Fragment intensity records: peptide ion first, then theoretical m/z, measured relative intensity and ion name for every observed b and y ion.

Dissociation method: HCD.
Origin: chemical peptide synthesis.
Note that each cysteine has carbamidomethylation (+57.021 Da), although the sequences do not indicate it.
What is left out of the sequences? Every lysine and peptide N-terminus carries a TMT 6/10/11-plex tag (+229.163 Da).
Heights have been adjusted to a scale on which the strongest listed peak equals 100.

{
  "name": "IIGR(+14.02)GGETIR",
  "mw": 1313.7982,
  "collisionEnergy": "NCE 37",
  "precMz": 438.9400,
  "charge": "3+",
  "mass_to_charge": [175.119, 288.203, 342.242, 343.254, 389.251, 399.263, 430.241, 456.338, 463.785, 486.783, 513.360, 514.309, 518.293, 575.315, 632.336, 1027.610],
  "rel": [100, 10, 9, 46, 32, 11, 8, 17, 75, 30, 25, 52, 5, 19, 57, 7],
  "ann": ["y1+", "y2+", "b4++", "b1+", "y3+", "b6++", "y8++", "b2+", "b7++", "y9++", "b3+", "b8++", "y4+", "y5+", "y6+", "b8+"]
}

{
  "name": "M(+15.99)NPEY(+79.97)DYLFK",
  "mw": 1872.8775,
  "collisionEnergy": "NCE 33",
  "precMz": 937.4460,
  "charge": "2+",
  "mass_to_charge": [376.276, 377.206, 491.249, 523.344, 636.428, 692.325, 717.344, 749.347, 799.492, 960.374, 1075.401, 1157.548, 1238.464, 1286.591, 1351.548, 1383.644, 1497.686],
  "rel": [100, 50, 61, 75, 26, 11, 9, 4, 80, 4, 23, 13, 6, 4, 12, 55, 18],
  "ann": ["y1+", "b1+", "b2+", "y2+", "y3+", "y8++", "b4+", "y9++", "y4+", "b5+", "b6+", "y6+", "b7+", "y7+", "b8+", "y8+", "y9+"]
}

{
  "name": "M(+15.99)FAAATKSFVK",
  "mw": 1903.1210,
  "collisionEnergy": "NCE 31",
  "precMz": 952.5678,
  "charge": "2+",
  "mass_to_charge": [376.276, 377.206, 475.344, 524.274, 533.855, 584.379, 595.311, 598.349, 619.897, 622.413, 655.416, 666.348, 690.934, 709.445, 715.399, 737.385, 764.469, 764.934, 838.433, 1066.703, 1167.750, 1195.691, 1238.787, 1282.723, 1309.824, 1380.861, 1429.791, 1527.930],
  "rel": [100, 36, 31, 19, 22, 12, 31, 4, 17, 26, 14, 31, 17, 43, 21, 21, 38, 44, 11, 39, 46, 15, 57, 6, 47, 28, 11, 37],
  "ann": ["y1+", "b1+", "y2+", "b2+", "y5++", "y6++", "b3+", "b7++", "y7++", "y3+", "y8++", "b4+", "y9++", "y4+", "b9++", "b5+", "y10++", "b10++", "b6+", "y5+", "y6+", "b7+", "y7+", "b8+", "y8+", "y9+", "b9+", "y10+"]
}

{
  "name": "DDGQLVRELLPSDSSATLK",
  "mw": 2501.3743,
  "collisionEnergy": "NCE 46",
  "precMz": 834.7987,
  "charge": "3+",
  "mass_to_charge": [345.197, 376.276, 460.224, 489.360, 507.283, 517.246, 571.804, 590.407, 645.304, 661.445, 684.888, 748.477, 758.388, 834.444, 835.509, 857.457, 877.960, 950.536, 1037.568, 1134.620, 1255.684],
  "rel": [45, 94, 73, 36, 23, 21, 22, 25, 100, 10, 12, 8, 65, 16, 13, 26, 3, 2, 4, 6, 2],
  "ann": ["b1+", "y1+", "b2+", "y2+", "b7++", "b3+", "b8++", "y3+", "b4+", "y4+", "b10++", "y5+", "b5+", "b13++", "y6+", "b6+", "b14++", "y7+", "y8+", "y9+", "b9+"]
}

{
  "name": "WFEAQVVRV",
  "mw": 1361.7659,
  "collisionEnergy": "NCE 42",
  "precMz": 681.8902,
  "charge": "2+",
  "mass_to_charge": [118.086, 274.187, 373.256, 416.250, 472.324, 563.318, 600.383, 623.351, 671.420, 692.361, 763.398, 800.462, 891.456, 947.531, 990.525, 1089.593],
  "rel": [3, 35, 24, 77, 8, 40, 8, 7, 49, 100, 69, 17, 90, 34, 21, 12],
  "ann": ["y1+", "y2+", "y3+", "b1+", "y4+", "b2+", "y5+", "b8++", "y6+", "b3+", "b4+", "y7+", "b5+", "y8+", "b6+", "b7+"]
}

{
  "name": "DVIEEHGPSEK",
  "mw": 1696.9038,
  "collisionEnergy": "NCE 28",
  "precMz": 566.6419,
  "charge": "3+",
  "mass_to_charge": [345.205, 373.716, 376.276, 442.245, 444.266, 476.750, 505.261, 506.767, 553.788, 557.350, 571.288, 592.350, 597.304, 661.825, 677.364, 686.392, 689.403, 746.425, 815.435, 883.484, 952.494, 1009.515],
  "rel": [32, 28, 20, 45, 7, 100, 86, 21, 4, 8, 1, 12, 2, 3, 1, 19, 35, 43, 36, 1, 7, 3],
  "ann": ["y4++", "y5++", "y1+", "y6++", "b2+", "b6++", "b7++", "y7++", "b8++", "b3+", "y8++", "y3+", "b9++", "b10++", "y10++", "b4+", "y4+", "y5+", "b5+", "y6+", "b6+", "b7+"]
}

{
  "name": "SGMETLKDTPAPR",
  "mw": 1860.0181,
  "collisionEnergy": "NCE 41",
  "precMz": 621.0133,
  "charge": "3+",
  "mass_to_charge": [175.119, 272.172, 317.202, 343.209, 374.224, 440.262, 505.264, 507.301, 541.309, 563.843, 603.352, 614.367, 634.307, 656.336, 660.865, 678.888, 711.389, 735.354, 744.408, 759.916, 772.919, 795.434, 848.439, 1013.594, 1126.678, 1227.726],
  "rel": [23, 17, 10, 3, 11, 27, 17, 1, 100, 2, 10, 6, 26, 7, 65, 3, 14, 22, 1, 4, 6, 6, 11, 3, 1, 1],
  "ann": ["y1+", "y2+", "b1+", "y3+", "b2+", "y4+", "b3+", "y7++", "y5+", "y8++", "b7++", "y9++", "b4+", "y6+", "b8++", "y10++", "b9++", "b5+", "y11++", "b10++", "y12++", "b11++", "b6+", "y7+", "y8+", "y9+"]
}

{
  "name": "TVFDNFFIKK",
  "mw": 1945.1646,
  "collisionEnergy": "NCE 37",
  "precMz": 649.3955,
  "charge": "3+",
  "mass_to_charge": [331.218, 367.270, 376.276, 423.812, 430.286, 497.347, 570.881, 577.355, 627.902, 685.416, 692.382, 733.534, 758.950, 785.955, 806.425, 808.484, 846.618, 953.493, 993.686, 1100.561, 1140.755, 1213.646, 1254.797, 1369.824, 1516.893],
  "rel": [62, 18, 71, 24, 45, 31, 20, 15, 100, 14, 72, 27, 31, 16, 28, 22, 15, 16, 12, 11, 4, 9, 3, 4, 2],
  "ann": ["b1+", "y2++", "y1+", "y3++", "b2+", "y4++", "y5++", "b3+", "y6++", "y7++", "b4+", "y2+", "y8++", "b9++", "b5+", "y9++", "y3+", "b6+", "y4+", "b7+", "y5+", "b8+", "y6+", "y7+", "y8+"]
}

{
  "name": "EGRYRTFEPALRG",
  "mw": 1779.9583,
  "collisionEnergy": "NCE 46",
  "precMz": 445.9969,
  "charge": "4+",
  "mass_to_charge": [232.140, 257.161, 286.671, 297.838, 331.521, 345.224, 359.213, 368.203, 380.543, 416.262, 423.558, 446.254, 455.909, 479.588, 496.777, 513.314, 517.282, 570.312, 572.335, 605.322, 634.833, 642.357, 683.359, 735.399, 789.425, 890.473],
  "rel": [14, 7, 23, 8, 6, 28, 24, 6, 5, 71, 17, 3, 21, 3, 3, 100, 3, 4, 3, 4, 5, 5, 5, 5, 5, 2],
  "ann": ["y2+", "y5++", "b3++", "b5+++", "b6+++", "y3+", "b1+", "b4++", "b7+++", "y4+", "b8+++", "b5++", "b9+++", "b10+++", "b6++", "y5+", "b11+++", "b7++", "b3+", "y10++", "b8++", "y6+", "b9++", "b4+", "y7+", "y8+"]
}

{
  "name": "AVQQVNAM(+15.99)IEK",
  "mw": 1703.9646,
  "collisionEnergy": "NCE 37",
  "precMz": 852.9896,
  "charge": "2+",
  "mass_to_charge": [301.207, 376.276, 400.276, 505.318, 528.334, 618.402, 656.393, 755.461, 765.438, 836.475, 869.504, 940.541, 950.518, 1049.586, 1087.577, 1177.645, 1200.661, 1305.703, 1329.703],
  "rel": [100, 72, 83, 44, 70, 31, 92, 46, 3, 3, 48, 35, 6, 3, 5, 2, 1, 3, 2],
  "ann": ["b1+", "y1+", "b2+", "y2+", "b3+", "y3+", "b4+", "b5+", "y4+", "y5+", "b6+", "b7+", "y6+", "y7+", "b8+", "y8+", "b9+", "y9+", "b10+"]
}